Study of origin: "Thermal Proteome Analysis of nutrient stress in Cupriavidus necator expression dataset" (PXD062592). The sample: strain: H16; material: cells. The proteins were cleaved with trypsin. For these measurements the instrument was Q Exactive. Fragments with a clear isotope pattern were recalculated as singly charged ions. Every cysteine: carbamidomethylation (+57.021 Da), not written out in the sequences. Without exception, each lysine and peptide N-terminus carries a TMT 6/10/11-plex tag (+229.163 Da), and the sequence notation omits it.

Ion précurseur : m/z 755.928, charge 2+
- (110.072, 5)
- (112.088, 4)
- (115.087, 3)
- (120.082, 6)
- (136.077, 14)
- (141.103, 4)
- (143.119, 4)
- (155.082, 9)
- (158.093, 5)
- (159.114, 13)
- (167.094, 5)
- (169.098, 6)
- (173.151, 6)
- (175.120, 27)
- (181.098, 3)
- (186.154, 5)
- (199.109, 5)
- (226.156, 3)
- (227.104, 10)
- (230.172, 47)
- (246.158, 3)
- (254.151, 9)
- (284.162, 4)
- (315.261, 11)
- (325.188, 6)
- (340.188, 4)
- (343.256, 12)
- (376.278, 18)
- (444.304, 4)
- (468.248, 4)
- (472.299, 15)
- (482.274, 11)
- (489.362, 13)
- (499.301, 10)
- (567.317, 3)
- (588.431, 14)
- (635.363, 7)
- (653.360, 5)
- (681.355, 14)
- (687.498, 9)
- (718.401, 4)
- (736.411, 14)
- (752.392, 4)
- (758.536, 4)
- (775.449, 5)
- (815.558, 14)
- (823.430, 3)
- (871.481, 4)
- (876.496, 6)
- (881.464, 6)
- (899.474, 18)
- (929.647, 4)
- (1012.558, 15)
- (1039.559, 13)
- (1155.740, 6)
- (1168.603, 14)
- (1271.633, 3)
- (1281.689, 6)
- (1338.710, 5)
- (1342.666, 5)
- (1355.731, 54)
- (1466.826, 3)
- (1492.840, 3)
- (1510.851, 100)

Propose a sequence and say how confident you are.
LEYTYLPGVAR
Match probability: 0.99

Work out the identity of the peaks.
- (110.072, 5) n/a
- (112.088, 4) R-17 immonium
- (115.087, 3) n/a
- (120.082, 6) n/a
- (136.077, 14) Y immonium
- (141.103, 4) n/a
- (143.119, 4) n/a
- (155.082, 9) n/a
- (158.093, 5) y1-17
- (159.114, 13) n/a
- (167.094, 5) n/a
- (169.098, 6) n/a
- (173.151, 6) n/a
- (175.120, 27) y1
- (181.098, 3) n/a
- (186.154, 5) n/a
- (199.109, 5) n/a
- (226.156, 3) n/a
- (227.104, 10) n/a
- (230.172, 47) cleaved tag
- (246.158, 3) y2
- (254.151, 9) PGV internal
- (284.162, 4) n/a
- (315.261, 11) a1
- (325.188, 6) PGVA internal
- (340.188, 4) n/a
- (343.256, 12) b1
- (376.278, 18) n/a
- (444.304, 4) a2
- (468.248, 4) n/a
- (472.299, 15) b2
- (482.274, 11) y5-17
- (489.362, 13) n/a
- (499.301, 10) y5
- (567.317, 3) n/a
- (588.431, 14) n/a
- (635.363, 7) b3
- (653.360, 5) n/a
- (681.355, 14) n/a
- (687.498, 9) n/a
- (718.401, 4) b4-18
- (736.411, 14) b4
- (752.392, 4) n/a
- (758.536, 4) n/a
- (775.449, 5) y7
- (815.558, 14) n/a
- (823.430, 3) n/a
- (871.481, 4) a5
- (876.496, 6) y8
- (881.464, 6) b5-18
- (899.474, 18) b5
- (929.647, 4) n/a
- (1012.558, 15) b6
- (1039.559, 13) y9
- (1155.740, 6) n/a
- (1168.603, 14) y10
- (1271.633, 3) n/a
- (1281.689, 6) n/a
- (1338.710, 5) n/a
- (1342.666, 5) n/a
- (1355.731, 54) n/a
- (1466.826, 3) n/a
- (1492.840, 3) n/a
- (1510.851, 100) p

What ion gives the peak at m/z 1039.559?
m/z: 1039.559 | Ion: y9 | Description: the last 9 residues (YTYLPGVAR), charge 1+

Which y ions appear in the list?
y1, y2, y5, y7, y8, y9 and y10.

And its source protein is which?
2-Oxoisovalerate dehydrogenase E1 component,beta subunit (bkdA2, Q0JZ08), residues 304 to 314.

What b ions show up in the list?
b1, b2, b3, b4, b5 and b6.